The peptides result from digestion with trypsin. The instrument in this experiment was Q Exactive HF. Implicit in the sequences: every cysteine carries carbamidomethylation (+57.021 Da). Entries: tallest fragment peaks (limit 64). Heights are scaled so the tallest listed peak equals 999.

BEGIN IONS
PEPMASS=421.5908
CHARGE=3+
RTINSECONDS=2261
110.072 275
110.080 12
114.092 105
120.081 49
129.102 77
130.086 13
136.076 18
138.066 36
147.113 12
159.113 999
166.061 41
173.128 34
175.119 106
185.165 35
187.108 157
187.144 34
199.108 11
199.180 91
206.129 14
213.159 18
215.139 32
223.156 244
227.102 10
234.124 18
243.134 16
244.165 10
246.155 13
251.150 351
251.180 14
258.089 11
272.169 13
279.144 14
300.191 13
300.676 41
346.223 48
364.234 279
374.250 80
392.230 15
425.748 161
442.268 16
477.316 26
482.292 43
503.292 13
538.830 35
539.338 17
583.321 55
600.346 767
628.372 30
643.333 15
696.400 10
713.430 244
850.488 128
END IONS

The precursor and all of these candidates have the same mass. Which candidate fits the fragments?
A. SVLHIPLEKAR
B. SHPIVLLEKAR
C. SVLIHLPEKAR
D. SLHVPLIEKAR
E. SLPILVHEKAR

It's C: SVLIHLPEKAR. Totals of matched b and y ions: 9 for A, 4 for B, 13 for C, 4 for D and 4 for E.

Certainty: very high
Explained peaks: y1 at 175.119; y2 at 246.155; y3 at 374.250; y4 at 503.292; y5 at 600.346; y5^2 at 300.676; y6 at 713.430; y7 at 850.488; y7^2 at 425.748; y8^2 at 482.292; y9^2 at 538.830; b2 at 187.108; b3 at 300.191; y5-NH3 at 583.321; y6-NH3 at 696.400; a2 at 159.113; int(VL-CO) at 185.165; int(PE-CO) at 199.108; int(VL) at 213.159; int(IH-CO) at 223.156; int(PE) at 227.102; int(IH) at 251.150; int(LIH) at 364.234; int(LIHL) at 477.316; immonium H at 110.072